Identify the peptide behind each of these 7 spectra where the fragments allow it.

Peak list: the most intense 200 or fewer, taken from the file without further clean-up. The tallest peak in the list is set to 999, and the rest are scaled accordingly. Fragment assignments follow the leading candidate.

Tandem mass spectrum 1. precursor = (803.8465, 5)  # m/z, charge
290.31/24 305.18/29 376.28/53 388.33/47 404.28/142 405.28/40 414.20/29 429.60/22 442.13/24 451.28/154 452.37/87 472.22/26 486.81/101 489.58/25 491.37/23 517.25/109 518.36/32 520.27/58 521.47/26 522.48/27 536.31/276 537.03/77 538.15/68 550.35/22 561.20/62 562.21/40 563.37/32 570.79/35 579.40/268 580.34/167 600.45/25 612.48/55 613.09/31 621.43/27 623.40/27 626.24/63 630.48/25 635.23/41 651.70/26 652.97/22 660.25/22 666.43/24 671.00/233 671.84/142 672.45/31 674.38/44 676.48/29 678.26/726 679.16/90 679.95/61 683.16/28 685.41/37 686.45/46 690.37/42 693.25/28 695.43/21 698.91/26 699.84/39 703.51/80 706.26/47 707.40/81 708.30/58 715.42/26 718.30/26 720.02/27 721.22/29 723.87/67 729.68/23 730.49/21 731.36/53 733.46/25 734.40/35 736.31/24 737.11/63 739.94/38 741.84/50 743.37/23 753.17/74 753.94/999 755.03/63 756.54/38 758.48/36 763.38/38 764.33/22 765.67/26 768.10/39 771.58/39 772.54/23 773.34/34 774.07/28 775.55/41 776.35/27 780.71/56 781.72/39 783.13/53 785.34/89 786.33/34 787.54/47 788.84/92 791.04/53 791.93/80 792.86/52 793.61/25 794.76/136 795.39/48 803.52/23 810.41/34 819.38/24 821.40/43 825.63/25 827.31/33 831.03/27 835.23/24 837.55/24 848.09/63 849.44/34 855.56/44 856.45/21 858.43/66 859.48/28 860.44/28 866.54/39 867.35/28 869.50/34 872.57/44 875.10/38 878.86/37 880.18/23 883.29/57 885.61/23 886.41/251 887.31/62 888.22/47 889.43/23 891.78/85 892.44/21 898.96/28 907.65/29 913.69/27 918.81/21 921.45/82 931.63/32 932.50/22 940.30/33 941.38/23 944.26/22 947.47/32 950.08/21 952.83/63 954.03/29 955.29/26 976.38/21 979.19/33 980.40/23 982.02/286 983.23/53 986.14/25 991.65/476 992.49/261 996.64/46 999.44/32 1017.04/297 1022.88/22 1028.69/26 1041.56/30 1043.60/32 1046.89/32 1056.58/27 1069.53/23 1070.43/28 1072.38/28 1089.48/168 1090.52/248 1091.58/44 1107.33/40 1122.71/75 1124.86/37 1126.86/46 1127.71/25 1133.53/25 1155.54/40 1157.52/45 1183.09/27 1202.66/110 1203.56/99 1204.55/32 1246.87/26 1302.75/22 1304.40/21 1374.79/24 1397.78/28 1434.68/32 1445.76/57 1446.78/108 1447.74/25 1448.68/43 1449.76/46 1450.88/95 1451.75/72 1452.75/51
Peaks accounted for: {"451.28": "y1 +K(tmtpro)", "579.40": "y2 +Q", "678.26": "y3 +V", "1041.56": "y6 +TDM(ox)", "1155.54": "y7 +N", "991.65": "y14++", "520.27": "b2 +(tmtpro)-SQ", "858.43": "b5 +PLQ", "486.81": "b6++ +N", "536.31": "b7++ +V", "1017.04": "b13++", "679.16": "y3 13C", "859.48": "b5 13C"}
Peptide: (tmtpro)-SQPLQNVSTVLQK(tmtpro)PNPLYNQNTDM(ox)VQK(tmtpro) selected as M+2
Estimated confidence: 0.85
Could also be: something unlisted (prob. 0.15)

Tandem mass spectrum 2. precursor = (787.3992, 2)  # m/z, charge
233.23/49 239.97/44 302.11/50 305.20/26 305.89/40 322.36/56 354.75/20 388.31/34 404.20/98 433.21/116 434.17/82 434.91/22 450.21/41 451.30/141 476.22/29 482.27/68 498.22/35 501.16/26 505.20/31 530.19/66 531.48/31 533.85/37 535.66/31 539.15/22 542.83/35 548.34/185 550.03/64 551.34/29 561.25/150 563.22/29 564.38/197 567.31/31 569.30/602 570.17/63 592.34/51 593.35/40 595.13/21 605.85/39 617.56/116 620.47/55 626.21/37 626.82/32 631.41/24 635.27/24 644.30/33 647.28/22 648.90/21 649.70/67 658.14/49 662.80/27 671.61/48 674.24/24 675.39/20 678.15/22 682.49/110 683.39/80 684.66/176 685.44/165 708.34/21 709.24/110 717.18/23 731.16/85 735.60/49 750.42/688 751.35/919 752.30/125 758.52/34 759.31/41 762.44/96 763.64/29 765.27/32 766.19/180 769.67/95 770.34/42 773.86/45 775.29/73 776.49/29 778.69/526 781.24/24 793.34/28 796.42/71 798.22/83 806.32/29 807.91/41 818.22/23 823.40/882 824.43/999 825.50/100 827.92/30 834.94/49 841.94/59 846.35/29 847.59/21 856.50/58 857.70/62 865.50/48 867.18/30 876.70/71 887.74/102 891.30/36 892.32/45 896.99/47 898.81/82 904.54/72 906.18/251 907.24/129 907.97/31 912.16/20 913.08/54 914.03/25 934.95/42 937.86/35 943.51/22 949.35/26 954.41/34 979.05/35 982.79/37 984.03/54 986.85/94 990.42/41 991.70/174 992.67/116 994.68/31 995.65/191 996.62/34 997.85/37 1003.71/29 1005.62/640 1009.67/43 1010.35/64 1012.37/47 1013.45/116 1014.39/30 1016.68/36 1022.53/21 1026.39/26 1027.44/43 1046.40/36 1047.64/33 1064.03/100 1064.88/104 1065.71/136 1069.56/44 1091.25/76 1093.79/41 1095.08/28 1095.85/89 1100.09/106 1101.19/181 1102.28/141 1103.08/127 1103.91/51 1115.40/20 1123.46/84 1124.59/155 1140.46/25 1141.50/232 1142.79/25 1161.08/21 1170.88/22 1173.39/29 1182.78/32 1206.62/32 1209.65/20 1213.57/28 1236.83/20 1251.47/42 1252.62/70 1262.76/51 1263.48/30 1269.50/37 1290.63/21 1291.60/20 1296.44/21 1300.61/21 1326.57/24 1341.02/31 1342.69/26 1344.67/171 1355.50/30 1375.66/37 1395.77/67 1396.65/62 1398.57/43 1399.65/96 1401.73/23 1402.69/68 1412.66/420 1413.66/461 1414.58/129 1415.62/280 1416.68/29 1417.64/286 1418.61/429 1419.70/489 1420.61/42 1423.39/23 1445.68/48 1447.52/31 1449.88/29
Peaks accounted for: {"322.36": "y2 +FR", "450.21": "y3 +Q", "564.38": "y4 +N", "750.42": "y5 +W", "865.50": "y6 +D", "1140.46": "y8 +QF", "561.25": "b2 +(tmtpro)-QQ", "708.34": "b3 +F", "823.40": "b4 +D", "1009.67": "b5 +W", "1123.46": "b6 or y8-NH3"}
Peptide: (tmtpro)-QQFDWNQFR selected as M+1
Estimated confidence: 0.90
Could also be: (tmtpro)-QQFDWNQ(deam)FR (prob. 0.05)

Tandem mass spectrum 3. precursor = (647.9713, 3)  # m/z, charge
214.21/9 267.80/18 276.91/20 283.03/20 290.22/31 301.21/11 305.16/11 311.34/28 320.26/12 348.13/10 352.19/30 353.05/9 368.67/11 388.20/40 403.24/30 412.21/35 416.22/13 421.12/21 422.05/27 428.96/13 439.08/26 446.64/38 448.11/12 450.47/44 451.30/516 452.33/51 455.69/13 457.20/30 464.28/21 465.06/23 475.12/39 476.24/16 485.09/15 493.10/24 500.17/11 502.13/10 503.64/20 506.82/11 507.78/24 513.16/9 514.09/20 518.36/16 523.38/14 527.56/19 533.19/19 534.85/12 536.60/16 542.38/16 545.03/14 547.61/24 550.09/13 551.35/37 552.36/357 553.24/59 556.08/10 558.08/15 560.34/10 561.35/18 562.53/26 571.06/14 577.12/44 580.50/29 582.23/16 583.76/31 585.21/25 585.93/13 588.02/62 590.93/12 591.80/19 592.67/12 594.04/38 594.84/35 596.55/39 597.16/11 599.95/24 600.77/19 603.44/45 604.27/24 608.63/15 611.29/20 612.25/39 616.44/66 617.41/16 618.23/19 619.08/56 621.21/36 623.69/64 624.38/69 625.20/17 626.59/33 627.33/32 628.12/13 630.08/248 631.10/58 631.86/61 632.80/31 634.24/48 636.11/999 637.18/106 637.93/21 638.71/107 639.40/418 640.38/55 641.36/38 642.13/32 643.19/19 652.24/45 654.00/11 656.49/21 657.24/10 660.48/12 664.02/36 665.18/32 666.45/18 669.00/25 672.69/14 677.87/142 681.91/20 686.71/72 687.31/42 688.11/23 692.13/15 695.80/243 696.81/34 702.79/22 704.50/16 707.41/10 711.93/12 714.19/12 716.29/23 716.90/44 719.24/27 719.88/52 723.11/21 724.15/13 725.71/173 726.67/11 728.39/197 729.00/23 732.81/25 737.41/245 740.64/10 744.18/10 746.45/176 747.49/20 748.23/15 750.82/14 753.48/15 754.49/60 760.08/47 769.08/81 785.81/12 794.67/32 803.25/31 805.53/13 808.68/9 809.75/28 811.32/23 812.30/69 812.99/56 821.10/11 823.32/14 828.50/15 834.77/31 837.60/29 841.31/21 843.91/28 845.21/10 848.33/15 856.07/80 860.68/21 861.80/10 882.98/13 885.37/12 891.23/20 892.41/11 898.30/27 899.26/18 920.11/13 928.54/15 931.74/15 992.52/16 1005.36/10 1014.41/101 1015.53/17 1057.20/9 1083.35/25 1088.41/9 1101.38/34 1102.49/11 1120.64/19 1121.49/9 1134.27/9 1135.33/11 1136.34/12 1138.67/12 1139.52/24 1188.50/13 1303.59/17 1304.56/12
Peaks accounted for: {"451.30": "y1 +K(tmtpro)", "552.36": "y2 +T", "639.40": "y3 +S", "754.49": "y4 +D", "725.71": "y11++", "769.08": "y12++ +S", "856.07": "y14++ +SS", "493.10": "b6", "719.24": "b8 +PE", "1014.41": "b11 +HSA", "1101.38": "b12 +S", "652.24": "b14++ +SD", "695.80": "b15++ +S", "746.45": "b16++ +T", "737.41": "y4-NH3 or b16-H2O++", "452.33": "y1 13C", "553.24": "y2 13C", "640.38": "y3 13C", "1015.53": "b11 13C", "1102.49": "b12 13C"}
Peptide: GSSSSSPEHSASSDSTK(tmtpro)
Estimated confidence: 0.99

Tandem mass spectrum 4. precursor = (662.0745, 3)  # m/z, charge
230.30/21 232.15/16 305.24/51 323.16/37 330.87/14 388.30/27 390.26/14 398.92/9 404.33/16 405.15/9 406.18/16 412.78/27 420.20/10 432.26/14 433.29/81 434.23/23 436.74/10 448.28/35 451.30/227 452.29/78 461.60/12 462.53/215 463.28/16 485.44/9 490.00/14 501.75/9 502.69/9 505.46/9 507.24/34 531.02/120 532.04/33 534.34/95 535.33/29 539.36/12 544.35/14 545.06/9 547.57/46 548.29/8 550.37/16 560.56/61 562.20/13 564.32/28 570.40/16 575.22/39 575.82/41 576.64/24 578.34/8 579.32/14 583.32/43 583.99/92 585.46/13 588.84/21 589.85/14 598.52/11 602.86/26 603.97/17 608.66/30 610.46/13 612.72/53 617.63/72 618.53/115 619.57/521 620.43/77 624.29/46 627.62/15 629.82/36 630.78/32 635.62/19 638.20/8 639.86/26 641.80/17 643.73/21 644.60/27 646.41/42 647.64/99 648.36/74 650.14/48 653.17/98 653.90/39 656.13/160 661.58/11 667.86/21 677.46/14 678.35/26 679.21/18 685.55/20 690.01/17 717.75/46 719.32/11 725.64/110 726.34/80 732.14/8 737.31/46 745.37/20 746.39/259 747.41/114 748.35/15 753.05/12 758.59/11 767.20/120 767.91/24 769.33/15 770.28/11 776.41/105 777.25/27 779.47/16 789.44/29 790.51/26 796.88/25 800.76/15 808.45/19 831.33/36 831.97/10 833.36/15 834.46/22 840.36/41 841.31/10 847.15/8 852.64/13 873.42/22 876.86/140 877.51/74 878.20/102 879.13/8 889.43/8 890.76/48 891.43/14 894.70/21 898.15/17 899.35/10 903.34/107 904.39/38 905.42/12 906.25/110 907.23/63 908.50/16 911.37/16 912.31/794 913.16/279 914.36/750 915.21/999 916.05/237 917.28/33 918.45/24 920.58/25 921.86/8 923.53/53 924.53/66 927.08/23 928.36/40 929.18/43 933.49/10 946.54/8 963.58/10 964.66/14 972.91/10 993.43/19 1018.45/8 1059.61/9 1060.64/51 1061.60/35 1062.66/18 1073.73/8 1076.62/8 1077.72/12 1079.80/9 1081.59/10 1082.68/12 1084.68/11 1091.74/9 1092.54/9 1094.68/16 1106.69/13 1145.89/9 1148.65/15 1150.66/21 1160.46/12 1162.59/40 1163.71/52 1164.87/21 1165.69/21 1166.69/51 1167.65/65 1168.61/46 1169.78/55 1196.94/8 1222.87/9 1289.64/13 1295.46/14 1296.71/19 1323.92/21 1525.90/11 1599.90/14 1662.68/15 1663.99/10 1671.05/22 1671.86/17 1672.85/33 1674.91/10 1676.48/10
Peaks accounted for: {"451.30": "y1 +K(tmtpro)", "564.32": "y2 +L", "1150.66": "y5 +GK(tmtpro)P", "619.57": "y6++ +S", "725.64": "y8++ +PD", "776.41": "y9++ +T", "433.29": "b1 +(tmtpro)-Q", "534.34": "b2 +T", "746.39": "b4 +PD", "653.17": "b7-H2O++", "767.20": "b9++ or y9-H2O++", "656.13": "precursor-H2O+++", "434.23": "b1 13C", "452.29": "y1 13C", "535.33": "b2 13C", "747.41": "b4 13C"}
Peptide: (tmtpro)-QTPDSGK(tmtpro)PLK(tmtpro) selected as M+1
Estimated confidence: 0.99

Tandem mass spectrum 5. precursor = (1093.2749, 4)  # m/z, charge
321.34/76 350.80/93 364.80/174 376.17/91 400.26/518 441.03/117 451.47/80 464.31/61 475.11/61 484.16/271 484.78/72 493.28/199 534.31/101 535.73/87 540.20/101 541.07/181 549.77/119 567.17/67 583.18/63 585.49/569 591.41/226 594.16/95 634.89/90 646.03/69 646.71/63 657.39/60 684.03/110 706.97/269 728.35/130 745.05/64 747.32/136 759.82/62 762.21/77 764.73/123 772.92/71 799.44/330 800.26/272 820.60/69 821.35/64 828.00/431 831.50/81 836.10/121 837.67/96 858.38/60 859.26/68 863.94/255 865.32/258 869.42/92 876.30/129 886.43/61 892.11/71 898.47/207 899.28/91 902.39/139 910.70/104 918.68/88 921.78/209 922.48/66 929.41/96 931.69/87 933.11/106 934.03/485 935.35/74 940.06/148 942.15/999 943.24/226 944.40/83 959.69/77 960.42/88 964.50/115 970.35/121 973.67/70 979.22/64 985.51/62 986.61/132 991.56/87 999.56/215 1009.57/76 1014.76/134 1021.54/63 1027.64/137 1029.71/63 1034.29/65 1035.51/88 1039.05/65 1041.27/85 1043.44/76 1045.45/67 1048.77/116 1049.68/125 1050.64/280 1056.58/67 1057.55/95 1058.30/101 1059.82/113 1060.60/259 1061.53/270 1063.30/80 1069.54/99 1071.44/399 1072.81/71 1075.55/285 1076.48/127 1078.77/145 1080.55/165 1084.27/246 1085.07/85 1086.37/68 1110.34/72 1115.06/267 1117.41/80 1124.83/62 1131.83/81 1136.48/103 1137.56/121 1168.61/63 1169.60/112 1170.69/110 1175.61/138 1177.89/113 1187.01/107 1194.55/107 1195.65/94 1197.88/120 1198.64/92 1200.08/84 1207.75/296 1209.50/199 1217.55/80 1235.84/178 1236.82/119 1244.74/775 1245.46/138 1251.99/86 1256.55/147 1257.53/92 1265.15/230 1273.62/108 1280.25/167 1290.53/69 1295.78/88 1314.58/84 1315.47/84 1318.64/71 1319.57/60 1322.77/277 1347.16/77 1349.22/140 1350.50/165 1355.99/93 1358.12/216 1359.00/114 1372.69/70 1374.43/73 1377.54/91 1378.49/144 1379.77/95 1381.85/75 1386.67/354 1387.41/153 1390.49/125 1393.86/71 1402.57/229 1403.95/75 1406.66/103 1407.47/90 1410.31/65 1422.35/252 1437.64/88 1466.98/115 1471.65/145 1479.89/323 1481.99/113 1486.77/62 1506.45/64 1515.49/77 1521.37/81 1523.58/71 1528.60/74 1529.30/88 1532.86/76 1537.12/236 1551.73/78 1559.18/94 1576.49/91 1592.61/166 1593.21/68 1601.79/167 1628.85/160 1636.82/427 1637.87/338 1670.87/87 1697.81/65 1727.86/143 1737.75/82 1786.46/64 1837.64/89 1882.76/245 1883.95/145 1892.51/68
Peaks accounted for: {"1080.55": "y6", "828.00": "y11++", "1882.76": "y13 +P(ox)D", "942.15": "y13++", "1207.75": "y17++", "1265.15": "y18++ +D", "1322.77": "y19++ +D", "1358.12": "y20++ +A", "1386.67": "y21++ +G", "1422.35": "y22++ +A", "1479.89": "y23++ +D", "1537.12": "y24++ +D", "1636.82": "y26++ +AQ", "1786.46": "y29++ +VSI", "376.17": "b1 +(tmtpro)-A", "534.31": "b3 +SA", "591.41": "b4 +G", "728.35": "b5 +H", "364.80": "b5++", "799.44": "b6 +A", "400.26": "b6++", "898.47": "b7 +V", "985.51": "b8 +S", "493.28": "b8++", "549.77": "b9++ +I", "1169.60": "b10 +A", "585.49": "b10++", "706.97": "b12++ +QD", "921.78": "b17++", "979.22": "b18++ +D", "1136.48": "b20++ +WE", "1187.01": "b21++ +T", "1244.74": "b22++ +D", "1481.99": "b26++", "899.28": "b7 13C", "1883.95": "y13 13C"}
Peptide: (tmtpro)-ASAGHAVSIAQDDAGADDWETDP(ox)DFVNDVSEK(tmtpro)EQR
Estimated confidence: 0.45
Could also be: something unlisted (prob. 0.55)

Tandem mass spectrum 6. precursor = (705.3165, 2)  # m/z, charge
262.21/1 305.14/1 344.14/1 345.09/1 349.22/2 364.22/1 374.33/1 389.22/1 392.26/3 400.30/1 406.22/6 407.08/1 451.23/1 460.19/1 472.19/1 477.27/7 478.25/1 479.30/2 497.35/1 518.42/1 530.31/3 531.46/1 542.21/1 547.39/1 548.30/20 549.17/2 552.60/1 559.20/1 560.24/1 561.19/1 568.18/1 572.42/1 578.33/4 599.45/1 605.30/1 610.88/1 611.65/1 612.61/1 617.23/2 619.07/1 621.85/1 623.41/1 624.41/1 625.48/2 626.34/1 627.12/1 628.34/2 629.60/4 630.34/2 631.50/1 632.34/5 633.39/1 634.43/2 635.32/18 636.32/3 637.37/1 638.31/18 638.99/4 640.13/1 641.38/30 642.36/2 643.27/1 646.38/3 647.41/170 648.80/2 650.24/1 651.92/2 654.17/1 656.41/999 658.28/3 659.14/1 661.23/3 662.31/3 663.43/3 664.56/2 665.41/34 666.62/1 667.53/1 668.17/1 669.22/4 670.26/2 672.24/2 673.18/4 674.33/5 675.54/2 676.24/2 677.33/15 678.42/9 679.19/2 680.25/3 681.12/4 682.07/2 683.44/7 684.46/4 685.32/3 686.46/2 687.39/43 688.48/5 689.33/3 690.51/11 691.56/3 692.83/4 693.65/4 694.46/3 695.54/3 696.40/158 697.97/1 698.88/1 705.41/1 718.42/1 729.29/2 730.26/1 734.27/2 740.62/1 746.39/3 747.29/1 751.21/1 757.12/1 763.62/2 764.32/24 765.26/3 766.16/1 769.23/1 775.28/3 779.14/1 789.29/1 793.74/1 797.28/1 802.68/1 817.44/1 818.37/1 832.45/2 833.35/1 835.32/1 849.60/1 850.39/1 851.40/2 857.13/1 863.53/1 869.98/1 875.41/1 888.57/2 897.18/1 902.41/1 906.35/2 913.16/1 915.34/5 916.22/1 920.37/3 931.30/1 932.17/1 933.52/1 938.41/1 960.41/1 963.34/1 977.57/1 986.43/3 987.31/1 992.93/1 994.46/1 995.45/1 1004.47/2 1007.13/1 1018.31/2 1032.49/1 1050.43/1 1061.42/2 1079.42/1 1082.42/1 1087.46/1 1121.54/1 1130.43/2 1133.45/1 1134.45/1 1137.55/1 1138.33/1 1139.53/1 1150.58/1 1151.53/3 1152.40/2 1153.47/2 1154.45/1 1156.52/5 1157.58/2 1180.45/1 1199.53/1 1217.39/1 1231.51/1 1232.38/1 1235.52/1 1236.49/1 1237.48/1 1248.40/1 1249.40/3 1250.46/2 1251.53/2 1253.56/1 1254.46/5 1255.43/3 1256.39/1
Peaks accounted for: {"764.32": "y8", "548.30": "b3-H3PO4", "656.41": "precursor-H3PO4++", "696.40": "precursor-H2O++", "549.17": "b3-H3PO4 13C", "765.26": "y8 13C"}
Peptide: (tmtpro)-SSS(ph)EGTAGSSR
Estimated confidence: 0.20
Could also be: (tmtpro)-S(ph)SSEGTAGSSR (prob. 0.20); (tmtpro)-SS(ph)SEGTAGSSR (prob. 0.20); something unlisted (prob. 0.40)

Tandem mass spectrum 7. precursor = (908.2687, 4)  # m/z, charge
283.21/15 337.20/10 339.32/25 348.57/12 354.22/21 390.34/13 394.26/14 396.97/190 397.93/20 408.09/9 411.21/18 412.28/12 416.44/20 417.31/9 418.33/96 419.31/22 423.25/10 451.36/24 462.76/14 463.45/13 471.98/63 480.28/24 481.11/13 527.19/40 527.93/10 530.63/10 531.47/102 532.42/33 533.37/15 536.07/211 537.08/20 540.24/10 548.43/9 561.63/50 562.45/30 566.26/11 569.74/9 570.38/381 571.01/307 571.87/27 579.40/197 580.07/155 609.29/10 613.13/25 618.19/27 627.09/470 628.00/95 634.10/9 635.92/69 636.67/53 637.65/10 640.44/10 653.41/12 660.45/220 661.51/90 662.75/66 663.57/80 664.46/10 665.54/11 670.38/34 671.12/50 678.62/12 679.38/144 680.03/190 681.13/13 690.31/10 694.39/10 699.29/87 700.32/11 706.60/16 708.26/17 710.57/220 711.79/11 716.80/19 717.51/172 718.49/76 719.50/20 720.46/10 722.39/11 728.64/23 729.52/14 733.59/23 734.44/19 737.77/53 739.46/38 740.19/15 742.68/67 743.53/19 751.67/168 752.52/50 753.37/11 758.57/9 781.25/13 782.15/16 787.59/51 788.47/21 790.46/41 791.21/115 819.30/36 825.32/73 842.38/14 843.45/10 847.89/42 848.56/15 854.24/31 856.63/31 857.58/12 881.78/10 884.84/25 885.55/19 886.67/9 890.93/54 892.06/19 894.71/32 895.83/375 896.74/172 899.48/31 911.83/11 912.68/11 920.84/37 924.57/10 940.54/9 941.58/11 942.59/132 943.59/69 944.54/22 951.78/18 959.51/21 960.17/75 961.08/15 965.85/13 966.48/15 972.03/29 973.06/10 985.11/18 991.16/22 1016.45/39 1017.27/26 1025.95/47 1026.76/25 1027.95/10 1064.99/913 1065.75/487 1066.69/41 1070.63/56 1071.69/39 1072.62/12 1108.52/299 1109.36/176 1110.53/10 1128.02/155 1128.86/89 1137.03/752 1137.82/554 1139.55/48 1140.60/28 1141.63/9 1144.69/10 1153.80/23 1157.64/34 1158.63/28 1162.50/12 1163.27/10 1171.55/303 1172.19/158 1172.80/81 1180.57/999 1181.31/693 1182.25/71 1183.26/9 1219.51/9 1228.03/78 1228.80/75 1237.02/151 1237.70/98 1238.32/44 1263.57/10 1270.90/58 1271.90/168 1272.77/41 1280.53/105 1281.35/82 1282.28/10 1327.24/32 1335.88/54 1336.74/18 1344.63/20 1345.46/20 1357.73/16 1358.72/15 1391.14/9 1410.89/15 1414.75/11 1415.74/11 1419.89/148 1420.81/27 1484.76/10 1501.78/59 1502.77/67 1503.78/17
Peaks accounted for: {"396.97": "y7++", "663.57": "y12++", "791.21": "y15++ +PAS", "895.83": "y17++ +PI", "1064.99": "y20++ +PLQ", "710.57": "y20+++", "1108.52": "y21++ +S", "1137.03": "y22++ +G", "1180.57": "y23++ +S", "1237.02": "y24++ +L", "1280.53": "y25++ +S", "418.33": "b1 +(tmtpro)-I", "531.47": "b2 +L", "660.45": "b3 +E", "717.51": "b4 +G", "942.59": "b6 +PQ", "1070.63": "b7 +Q", "536.07": "b7++", "1157.64": "b8 +S", "579.40": "b8++", "679.38": "b10++ +LS", "1501.78": "b12 +GS", "751.67": "b12++", "1419.89": "b25++", "1271.90": "y25-H2O++", "419.31": "b1 13C", "532.42": "b2 13C", "661.51": "b3 13C", "718.49": "b4 13C", "943.59": "b6 13C", "1071.69": "b7 13C", "1158.63": "b8 13C", "1502.77": "b12 13C"}
Peptide: (tmtpro)-ILEGPQQSLSGSPLQPIPASPPPQ(deam)IPPGLRPR
Estimated confidence: 0.60
Could also be: (tmtpro)-ILEGPQQSLSGSPLQ(deam)PIPASPPPQIPPGLRPR (prob. 0.20); (tmtpro)-ILEGPQQSLSGSPLQPIPASPPPQIPPGLRPR selected as M+1 (prob. 0.05); something unlisted (prob. 0.15)

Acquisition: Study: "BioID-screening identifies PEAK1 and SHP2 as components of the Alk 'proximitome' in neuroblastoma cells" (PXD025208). Organism: Homo sapiens. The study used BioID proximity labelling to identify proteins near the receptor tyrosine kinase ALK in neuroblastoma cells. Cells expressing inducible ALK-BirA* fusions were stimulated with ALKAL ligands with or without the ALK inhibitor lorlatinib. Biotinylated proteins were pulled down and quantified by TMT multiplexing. The sample: strain: neuroblastoma cell line expressing inducible ALK-BirA*; material: cells; extract: streptavidin pull-down of biotinylated proteins. Proteins were subjected to digestion with trypsin. Tandem mass spectra were obtained on Orbitrap Fusion Lumos by means of CID fragmentation. MS2 resolution: low (0.5 m/z tolerance).